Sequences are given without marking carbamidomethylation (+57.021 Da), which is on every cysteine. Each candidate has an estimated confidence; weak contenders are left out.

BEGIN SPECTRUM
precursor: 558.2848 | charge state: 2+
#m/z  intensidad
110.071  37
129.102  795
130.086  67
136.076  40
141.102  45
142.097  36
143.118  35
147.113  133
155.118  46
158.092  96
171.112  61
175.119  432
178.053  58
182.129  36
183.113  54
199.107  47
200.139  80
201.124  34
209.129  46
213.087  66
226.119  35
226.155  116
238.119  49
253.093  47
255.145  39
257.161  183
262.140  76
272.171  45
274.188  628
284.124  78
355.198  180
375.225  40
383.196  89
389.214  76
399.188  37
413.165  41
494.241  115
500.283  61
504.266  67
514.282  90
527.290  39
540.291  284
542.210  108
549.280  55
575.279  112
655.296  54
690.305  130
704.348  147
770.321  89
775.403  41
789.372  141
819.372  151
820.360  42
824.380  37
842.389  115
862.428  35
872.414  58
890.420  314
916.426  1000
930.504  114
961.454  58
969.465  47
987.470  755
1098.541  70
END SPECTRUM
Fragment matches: 987.470 (y_9), 274.188 (y_2), 175.119 (y_1), 890.420 (y_8), 257.161 (y_2-17), 789.372 (y_7), 690.305 (y_6), 226.155 (b_2), 494.241 (y_9^2+), 842.389 (b_8), 575.279 (y_5), 158.092 (y_1-17), 389.214 (y_3), 171.112 (PT-28 internal), 872.414 (y_8-18), 549.280 (p-18^2+), 183.113 (TV-18 internal), 199.107 (PT internal), 969.465 (y_9-18), 209.129 (b_2-17), 824.380 (b_8-18), 201.124 (TV internal)
Rank 1: KPTVDADDVR
P(correct): 0.90
Close rivals: none
Modified residues: none; Elemental formula: C46H78N14O18; Theoretical neutral mass: 1114.5619 Da; Measured neutral mass: 1114.555 Da

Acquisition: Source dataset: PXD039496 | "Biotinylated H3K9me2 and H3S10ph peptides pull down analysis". Organism of origin: Mus musculus. Experimental condition: strain: EGFP-SSC cell line; material: spermatogonial stem cell lysate; time: 48 h differentiation co-culture; extract: biotin-streptavidin peptide pull-down, on-bead digest. enzyme=trypsin. Spectra from Orbitrap Fusion Lumos. These are deconvoluted peaks, so an ion of higher charge, the precursor included, can appear at its 1+ m/z.